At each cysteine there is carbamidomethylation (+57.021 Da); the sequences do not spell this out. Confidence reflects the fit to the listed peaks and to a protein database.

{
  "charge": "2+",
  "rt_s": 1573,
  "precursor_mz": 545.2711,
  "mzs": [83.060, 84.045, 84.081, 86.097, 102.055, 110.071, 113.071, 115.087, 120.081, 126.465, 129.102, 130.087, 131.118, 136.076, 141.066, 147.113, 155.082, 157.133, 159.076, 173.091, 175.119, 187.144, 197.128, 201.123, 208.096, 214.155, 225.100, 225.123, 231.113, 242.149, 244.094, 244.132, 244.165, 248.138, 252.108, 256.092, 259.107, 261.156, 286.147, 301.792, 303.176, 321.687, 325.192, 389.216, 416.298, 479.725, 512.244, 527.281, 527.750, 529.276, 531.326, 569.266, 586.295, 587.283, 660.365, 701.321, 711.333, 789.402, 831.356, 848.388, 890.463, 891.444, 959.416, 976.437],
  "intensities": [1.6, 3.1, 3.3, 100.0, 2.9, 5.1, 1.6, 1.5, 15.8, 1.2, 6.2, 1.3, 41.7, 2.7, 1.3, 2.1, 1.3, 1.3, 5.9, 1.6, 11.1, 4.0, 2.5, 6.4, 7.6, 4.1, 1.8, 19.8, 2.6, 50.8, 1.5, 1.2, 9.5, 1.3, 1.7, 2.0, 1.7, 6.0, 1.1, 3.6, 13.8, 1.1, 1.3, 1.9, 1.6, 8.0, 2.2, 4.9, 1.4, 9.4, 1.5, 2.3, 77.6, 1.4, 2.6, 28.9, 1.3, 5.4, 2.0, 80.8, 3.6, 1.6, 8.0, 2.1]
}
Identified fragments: y1 (175.119), y2 (303.176), y4 (529.276), y5 (586.295), y6 (701.321), y7 (848.388), y8 (976.437), b2 (242.149), b3 (389.216), y2-NH3 (286.147), y4-NH3 (512.244), y5-NH3 (569.266), y7-NH3 (831.356), y8-NH3 (959.416), y8-H2O 2+ (479.725), b2-NH3 (225.123), a2 (214.155), GP internal (155.082), Imm-E-H2O (84.045), Imm-L/I (86.097), Imm-E (102.055), Imm-F (120.081)
Putative peptide: LQFDGPEQR
Certainty: 99%
Modified residues: none
Theoretical neutral mass: 1088.5251 Da
Precursor mass error: +2.4 ppm
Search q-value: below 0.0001
Protein match: Uncharacterized protein (SMACR_00206, A0A8S9A4A3)
Position in protein: 75-83

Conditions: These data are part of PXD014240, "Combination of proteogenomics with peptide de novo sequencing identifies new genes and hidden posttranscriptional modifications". The sample under study is from Sordaria macrospora. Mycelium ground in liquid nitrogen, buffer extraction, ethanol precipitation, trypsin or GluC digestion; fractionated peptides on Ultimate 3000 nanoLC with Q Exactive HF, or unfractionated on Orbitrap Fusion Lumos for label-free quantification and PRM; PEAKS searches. The sample: strain: R19027 (wild type); genotype: wild type; genome: PRJNA391581; material: mycelium; time: 7 days; medium: BMM liquid medium; method: trypsin digestion, pH 8. The proteins were cleaved with trypsin.